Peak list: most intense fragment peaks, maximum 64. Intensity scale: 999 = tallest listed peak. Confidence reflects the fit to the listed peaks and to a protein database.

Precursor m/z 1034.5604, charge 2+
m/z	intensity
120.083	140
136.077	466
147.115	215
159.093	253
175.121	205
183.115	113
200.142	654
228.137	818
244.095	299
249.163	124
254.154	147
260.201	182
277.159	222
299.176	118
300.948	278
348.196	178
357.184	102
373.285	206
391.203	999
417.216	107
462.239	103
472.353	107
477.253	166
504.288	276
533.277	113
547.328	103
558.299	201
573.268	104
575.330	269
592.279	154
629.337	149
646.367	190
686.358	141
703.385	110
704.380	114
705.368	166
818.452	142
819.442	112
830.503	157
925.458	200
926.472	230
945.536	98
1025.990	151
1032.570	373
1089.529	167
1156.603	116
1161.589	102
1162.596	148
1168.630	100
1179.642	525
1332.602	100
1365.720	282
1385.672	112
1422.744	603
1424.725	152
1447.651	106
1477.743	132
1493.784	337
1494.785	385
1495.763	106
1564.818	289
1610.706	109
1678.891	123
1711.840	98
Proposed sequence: NIYLAAGWFSDTQEVLLK (0.99)
PTMs: none | Calculated monoisotopic mass: 2067.0677 Da | Precursor error: +18.6 ppm | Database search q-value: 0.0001 | Protein: Nucleoside 2-deoxyribosyltransferase (C122C_0373, A0A9Q3SWQ1) | Protein positions: 28-45
Ions assigned:
| m/z | ion |
|---|---|
| 120.083 | immonium F |
| 136.077 | immonium Y |
| 147.115 | y1+ |
| 159.093 | immonium W |
| 200.142 | a2+ |
| 228.137 | b2+ |
| 249.163 | int. IY-CO |
| 260.201 | y2+ |
| 277.159 | int. IY |
| 348.196 | int. YLA |
| 357.184 | int. QEV |
| 373.285 | y3+ |
| 391.203 | b3+ |
| 472.353 | y4+ |
| 504.288 | b4+ |
| 547.328 | a5+ |
| 558.299 | b5-NH3+ |
| 575.330 | b5+ |
| 629.337 | b6-NH3+ |
| 646.367 | b6+ |
| 686.358 | b7-NH3+ |
| 703.385 | b7+ |
| 830.503 | y7+ |
| 945.536 | y8+ |
| 1032.570 | y9+ |
| 1179.642 | y10+ |
| 1365.720 | y11+ |
| 1422.744 | y12+ |
| 1493.784 | y13+ |
| 1494.785 | y13+ M+1 |
| 1564.818 | y14+ |

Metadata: Recorded for this sample: material: bacterial cells; medium: meat simulation medium; time: exponential growth phase. For digestion, trypsin was used. The instrument was Q Exactive HF-X, and the fragmentation method was HCD.